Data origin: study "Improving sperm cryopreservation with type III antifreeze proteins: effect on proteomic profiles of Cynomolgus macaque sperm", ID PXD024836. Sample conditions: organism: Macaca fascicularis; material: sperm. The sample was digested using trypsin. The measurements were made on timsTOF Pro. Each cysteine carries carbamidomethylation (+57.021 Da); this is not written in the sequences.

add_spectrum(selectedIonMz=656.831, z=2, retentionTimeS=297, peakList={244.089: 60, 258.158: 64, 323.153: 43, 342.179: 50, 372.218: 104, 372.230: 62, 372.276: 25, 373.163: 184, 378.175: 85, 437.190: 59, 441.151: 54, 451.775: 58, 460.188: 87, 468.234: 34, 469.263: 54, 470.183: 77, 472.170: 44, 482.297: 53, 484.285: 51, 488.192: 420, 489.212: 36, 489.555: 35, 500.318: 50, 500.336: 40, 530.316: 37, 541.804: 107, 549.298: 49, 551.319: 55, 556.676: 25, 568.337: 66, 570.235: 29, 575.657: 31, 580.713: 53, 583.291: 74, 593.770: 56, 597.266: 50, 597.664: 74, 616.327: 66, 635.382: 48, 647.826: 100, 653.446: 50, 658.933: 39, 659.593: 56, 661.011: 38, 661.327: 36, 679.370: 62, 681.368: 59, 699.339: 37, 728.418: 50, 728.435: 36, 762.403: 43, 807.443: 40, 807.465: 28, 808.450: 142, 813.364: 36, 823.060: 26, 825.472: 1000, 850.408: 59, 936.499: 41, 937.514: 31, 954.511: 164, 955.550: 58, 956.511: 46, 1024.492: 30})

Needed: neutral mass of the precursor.
The value is 1311.647 Da, the product of (m/z − 1.00728) and 2.

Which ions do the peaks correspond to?
372.230: y3
500.318: y4
728.435: y6
825.472: y7
954.511: y8
541.804: y9(2+)
488.192: b4
813.364: b7
807.465: y7-H2O
808.450: y7-NH3
936.499: y8-H2O
937.514: y8-NH3
470.183: b4-H2O
647.826: precursor-H2O(2+)
551.319: internal-PLDKP
679.370: internal-PLDKPQ

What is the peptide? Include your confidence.
DDKEPLDKPQK
Estimated confidence: secure

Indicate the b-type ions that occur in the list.
b4 and b7.

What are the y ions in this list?
y3, y4, y6, y7, y8 and y9.

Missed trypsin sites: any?
The enzyme failed to cut after K3, giving a count of 1.